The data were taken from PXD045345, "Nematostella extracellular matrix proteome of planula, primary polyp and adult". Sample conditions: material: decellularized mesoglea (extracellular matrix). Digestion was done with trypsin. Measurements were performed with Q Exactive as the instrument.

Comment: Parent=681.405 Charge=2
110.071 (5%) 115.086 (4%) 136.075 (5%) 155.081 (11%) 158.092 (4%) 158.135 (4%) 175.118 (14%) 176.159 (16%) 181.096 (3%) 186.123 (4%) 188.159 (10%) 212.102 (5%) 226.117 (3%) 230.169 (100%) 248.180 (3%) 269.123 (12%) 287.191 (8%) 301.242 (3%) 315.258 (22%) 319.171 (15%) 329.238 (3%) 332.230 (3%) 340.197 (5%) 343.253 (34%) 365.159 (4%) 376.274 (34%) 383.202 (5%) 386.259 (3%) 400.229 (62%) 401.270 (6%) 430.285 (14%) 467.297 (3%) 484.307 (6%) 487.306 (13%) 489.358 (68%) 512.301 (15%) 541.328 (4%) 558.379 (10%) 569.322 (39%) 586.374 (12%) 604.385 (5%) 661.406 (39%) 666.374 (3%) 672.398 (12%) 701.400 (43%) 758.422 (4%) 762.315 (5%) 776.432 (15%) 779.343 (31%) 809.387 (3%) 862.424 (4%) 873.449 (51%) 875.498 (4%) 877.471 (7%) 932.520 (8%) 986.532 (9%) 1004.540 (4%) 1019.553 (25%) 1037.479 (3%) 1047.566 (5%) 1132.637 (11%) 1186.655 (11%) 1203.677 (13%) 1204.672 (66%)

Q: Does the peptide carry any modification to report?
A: Yes, record a TMT 6/10/11-plex tag on the N-terminus and a TMT 6/10/11-plex tag on K9.

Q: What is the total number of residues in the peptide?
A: Peptide length = 9 residues.

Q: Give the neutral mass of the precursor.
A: 1360.795 Da, obtained as 2 × (m/z − 1.00728).

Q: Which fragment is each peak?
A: 230.169 -> cleaved tag, 315.258 -> a1, 343.253 -> b1, 376.274 -> y1, 430.285 -> b2, 487.306 -> b3, 489.358 -> y2, 558.379 -> a4, 586.374 -> b4, 604.385 -> y3, 661.406 -> y4, 672.398 -> precursor-H2O++, 701.400 -> b5, 758.422 -> b6, 776.432 -> y5, 873.449 -> b7, 875.498 -> y6, 932.520 -> y7, 986.532 -> b8, 1019.553 -> y8

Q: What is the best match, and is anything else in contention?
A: (tmt)-LSGVDGDIK(tmt)
Confidence in the match: secure

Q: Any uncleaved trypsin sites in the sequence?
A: None present.

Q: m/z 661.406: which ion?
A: m/z 661.406 is due to y4, that is, the last 4 residues (GDIK), charge 1+.

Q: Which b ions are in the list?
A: b1, b2, b3, b4, b5, b6, b7 and b8.

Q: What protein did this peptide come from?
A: ZZ-type domain-containing protein (NEMVEDRAFT_v1g85254, A7RKW6), residues 543 to 551; number of other genes with the same peptide: 1.